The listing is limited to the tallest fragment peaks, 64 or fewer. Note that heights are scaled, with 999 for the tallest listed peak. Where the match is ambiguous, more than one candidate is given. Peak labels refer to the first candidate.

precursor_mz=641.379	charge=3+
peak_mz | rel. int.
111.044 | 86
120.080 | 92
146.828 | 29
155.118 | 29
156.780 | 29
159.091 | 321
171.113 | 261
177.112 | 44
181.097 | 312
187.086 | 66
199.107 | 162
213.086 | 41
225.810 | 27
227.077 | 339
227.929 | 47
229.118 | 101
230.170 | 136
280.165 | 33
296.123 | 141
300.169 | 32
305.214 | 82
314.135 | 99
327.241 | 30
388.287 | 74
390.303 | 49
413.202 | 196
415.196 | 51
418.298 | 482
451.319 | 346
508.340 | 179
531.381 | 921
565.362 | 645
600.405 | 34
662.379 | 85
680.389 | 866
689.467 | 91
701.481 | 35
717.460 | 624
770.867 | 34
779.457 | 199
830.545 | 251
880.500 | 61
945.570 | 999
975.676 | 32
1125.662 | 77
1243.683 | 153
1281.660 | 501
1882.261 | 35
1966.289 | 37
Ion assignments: y(1) = 451.319, y(2) = 508.340, y(3) = 565.362, y(4) = 680.389, y(5) = 779.457, y(6) = 880.500, b(1) = 418.298, b(2) = 531.381, b(3) = 717.460, b(4) = 830.545, b(5) = 945.570, y(4)-H2O = 662.379, b(7)-H2O = 1125.662, a(1) = 390.303, a(3) = 689.467, int. PT-CO = 171.113, int. PT-H2O = 181.097, int. PT = 199.107, int. DP = 213.086, int. LD = 229.118, int. DPT-H2O = 296.123, int. LW = 300.169, int. DPT = 314.135, int. DPTV = 413.202, int. WLD = 415.196, Imm-W = 159.091, whole tag = 305.214
Top candidate: (+304.21)-LLWLDPTVDGGK(+304.21)
Probability: 99%
Mods: a TMTpro tag on the N-terminus and a TMTpro tag on K12
Molecular formula: C77[13C]14H146N16[15N]4O24
Theoretical neutral mass: 1921.1170 Da
Residues whose order the peaks leave open: none

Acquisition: Digestion protease: trypsin. Note that the instrument was Orbitrap Exploris 480. Fragment peaks have been charge-reduced to 1+ wherever their charge could be determined.